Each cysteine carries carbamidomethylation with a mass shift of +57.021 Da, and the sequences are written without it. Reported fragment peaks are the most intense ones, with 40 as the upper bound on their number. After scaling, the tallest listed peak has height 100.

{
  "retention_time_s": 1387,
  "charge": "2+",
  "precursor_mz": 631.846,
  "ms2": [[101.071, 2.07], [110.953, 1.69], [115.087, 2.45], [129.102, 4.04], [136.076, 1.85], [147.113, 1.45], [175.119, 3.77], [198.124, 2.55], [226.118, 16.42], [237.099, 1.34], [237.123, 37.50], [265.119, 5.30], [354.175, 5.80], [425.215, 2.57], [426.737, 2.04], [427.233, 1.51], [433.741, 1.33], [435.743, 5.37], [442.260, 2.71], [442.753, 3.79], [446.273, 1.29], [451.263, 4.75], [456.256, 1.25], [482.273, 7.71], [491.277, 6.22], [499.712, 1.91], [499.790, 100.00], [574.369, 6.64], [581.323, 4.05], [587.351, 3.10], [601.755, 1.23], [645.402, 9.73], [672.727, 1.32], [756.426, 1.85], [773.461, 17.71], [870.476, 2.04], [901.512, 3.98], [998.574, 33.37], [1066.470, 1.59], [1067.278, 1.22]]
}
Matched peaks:
m/z 499.790: y9++
m/z 237.123: a2+
m/z 998.574: y9+
m/z 773.461: y7+
m/z 226.118: internal PQ
m/z 645.402: y6+
m/z 574.369: y5+
m/z 491.277: y9-NH3++
m/z 354.175: internal PQQ
m/z 265.119: b2+
m/z 451.263: y8++
m/z 581.323: y10++
m/z 129.102: y1-H2O+
m/z 901.512: y8+
m/z 442.753: y8-NH3++
m/z 442.260: y8-H2O++
m/z 425.215: internal PQQA
m/z 198.124: internal PQ-CO
m/z 101.071: imm. Q
m/z 136.076: imm. Y
m/z 756.426: y7-NH3+
m/z 147.113: y1+
Rank 1: TYPQQAGTIRK
ID confidence: firm
Modifications: none | Molecular formula: C55H91N17O17 | Share of listed intensity explained: 87% | Bond coverage: 7 of 10 | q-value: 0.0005 | Observed mass: 1261.677 Da

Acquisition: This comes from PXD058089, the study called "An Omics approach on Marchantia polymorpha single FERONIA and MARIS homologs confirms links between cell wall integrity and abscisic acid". The sample was sourced from Marchantia polymorpha. Protein digestion was performed with trypsin. Instrument: Q Exactive Plus (fragmentation by HCD).